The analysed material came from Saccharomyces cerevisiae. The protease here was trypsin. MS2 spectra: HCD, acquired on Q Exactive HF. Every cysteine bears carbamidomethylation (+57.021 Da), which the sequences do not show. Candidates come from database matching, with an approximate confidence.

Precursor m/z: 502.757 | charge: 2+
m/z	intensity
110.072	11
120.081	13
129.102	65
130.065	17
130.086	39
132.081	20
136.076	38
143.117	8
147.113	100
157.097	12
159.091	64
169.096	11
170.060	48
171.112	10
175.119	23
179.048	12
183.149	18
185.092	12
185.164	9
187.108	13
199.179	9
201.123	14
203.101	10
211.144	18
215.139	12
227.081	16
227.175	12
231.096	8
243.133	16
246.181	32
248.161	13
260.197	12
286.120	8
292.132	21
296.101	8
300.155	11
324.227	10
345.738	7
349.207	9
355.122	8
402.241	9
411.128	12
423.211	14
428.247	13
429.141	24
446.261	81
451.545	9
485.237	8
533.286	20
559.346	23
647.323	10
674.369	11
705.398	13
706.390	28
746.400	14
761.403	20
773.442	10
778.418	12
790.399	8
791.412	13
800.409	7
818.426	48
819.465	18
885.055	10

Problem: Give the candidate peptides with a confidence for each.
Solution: WGSDIPTTK
P(correct): 99%
Not ruled out: -

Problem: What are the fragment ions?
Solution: 147.113 y1; 248.161 y2; 349.207 y3; 446.261 y4; 559.346 y5; 674.369 y6; 761.403 y7; 818.426 y8; 129.102 y1-H2O; 130.086 y1-NH3; 428.247 y4-H2O; 800.409 y8-H2O; 300.155 int. PTT; 159.091 imm(W)

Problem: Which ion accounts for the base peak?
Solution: The peak at m/z 147.113 is assigned to y1, which represents the last residue (K), charge 1+.